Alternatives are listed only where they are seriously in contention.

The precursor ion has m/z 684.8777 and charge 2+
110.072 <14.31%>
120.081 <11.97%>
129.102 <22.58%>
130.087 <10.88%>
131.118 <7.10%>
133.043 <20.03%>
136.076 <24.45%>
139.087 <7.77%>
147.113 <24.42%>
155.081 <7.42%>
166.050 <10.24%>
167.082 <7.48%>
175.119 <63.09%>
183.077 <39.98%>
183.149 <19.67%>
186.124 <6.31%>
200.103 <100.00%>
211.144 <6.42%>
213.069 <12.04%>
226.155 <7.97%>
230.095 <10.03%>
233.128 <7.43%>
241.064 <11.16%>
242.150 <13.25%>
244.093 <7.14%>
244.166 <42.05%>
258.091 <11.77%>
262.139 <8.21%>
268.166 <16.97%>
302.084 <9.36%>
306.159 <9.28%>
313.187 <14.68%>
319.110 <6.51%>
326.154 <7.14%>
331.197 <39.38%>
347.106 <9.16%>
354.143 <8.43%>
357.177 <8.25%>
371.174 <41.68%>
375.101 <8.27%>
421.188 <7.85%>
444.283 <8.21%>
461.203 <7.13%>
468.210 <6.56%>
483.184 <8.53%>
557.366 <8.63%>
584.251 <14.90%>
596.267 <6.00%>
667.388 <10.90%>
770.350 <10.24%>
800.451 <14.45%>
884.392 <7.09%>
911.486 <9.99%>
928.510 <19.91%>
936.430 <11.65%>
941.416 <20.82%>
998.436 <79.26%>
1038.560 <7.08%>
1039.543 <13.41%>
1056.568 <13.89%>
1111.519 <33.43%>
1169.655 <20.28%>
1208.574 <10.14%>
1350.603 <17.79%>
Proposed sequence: AQLQQNELLSPK
How sure: 99%
Mods: none
Molecular formula: C59H101N17O20
Calculated mass: 1367.7409 Da
Matched intensity: 39%
Backbone bonds with an ion: 9 of 11
Stretches of unproven order: A1-Q2, N6-E7
Identified fragments:
110.072 <14.31%> "none"
120.081 <11.97%> "none"
129.102 <22.58%> "y1-18"
130.087 <10.88%> "y1-17"
131.118 <7.10%> "none"
133.043 <20.03%> "none"
136.076 <24.45%> "none"
139.087 <7.77%> "none"
147.113 <24.42%> "y1"
155.081 <7.42%> "none"
166.050 <10.24%> "none"
167.082 <7.48%> "none"
175.119 <63.09%> "none"
183.077 <39.98%> "b2-17"
183.149 <19.67%> "none"
186.124 <6.31%> "none"
200.103 <100.00%> "b2"
211.144 <6.42%> "none"
213.069 <12.04%> "none"
226.155 <7.97%> "y2-18"
230.095 <10.03%> "none"
233.128 <7.43%> "none"
241.064 <11.16%> "none"
242.150 <13.25%> "none"
244.093 <7.14%> "none"
244.166 <42.05%> "y2"
258.091 <11.77%> "none"
262.139 <8.21%> "none"
268.166 <16.97%> "none"
302.084 <9.36%> "none"
306.159 <9.28%> "none"
313.187 <14.68%> "b3"
319.110 <6.51%> "none"
326.154 <7.14%> "none"
331.197 <39.38%> "y3"
347.106 <9.16%> "none"
354.143 <8.43%> "none"
357.177 <8.25%> "int NEL"
371.174 <41.68%> "none"
375.101 <8.27%> "none"
421.188 <7.85%> "none"
444.283 <8.21%> "y4"
461.203 <7.13%> "none"
468.210 <6.56%> "none"
483.184 <8.53%> "none"
557.366 <8.63%> "y5"
584.251 <14.90%> "none"
596.267 <6.00%> "none"
667.388 <10.90%> "none"
770.350 <10.24%> "none"
800.451 <14.45%> "y7"
884.392 <7.09%> "none"
911.486 <9.99%> "y8-17"
928.510 <19.91%> "y8"
936.430 <11.65%> "none"
941.416 <20.82%> "none"
998.436 <79.26%> "none"
1038.560 <7.08%> "b9"
1039.543 <13.41%> "y9-17"
1056.568 <13.89%> "y9"
1111.519 <33.43%> "none"
1169.655 <20.28%> "y10"
1208.574 <10.14%> "none"
1350.603 <17.79%> "none"

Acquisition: Species listed for the study: Spodoptera frugiperda and Trichoplusia ni. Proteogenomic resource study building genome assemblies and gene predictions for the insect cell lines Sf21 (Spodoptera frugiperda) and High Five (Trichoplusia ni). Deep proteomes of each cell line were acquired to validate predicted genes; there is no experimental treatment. The sample: strain: Sf21; material: cells; extract: tryptic peptides, high pH reversed-phase prefractionated; method: MaxQuant Andromeda peak list, HCD FTMS. Proteolysis: trypsin. Peaks come from MaxQuant's processed lists, in which most multiply charged fragments are given as 1+.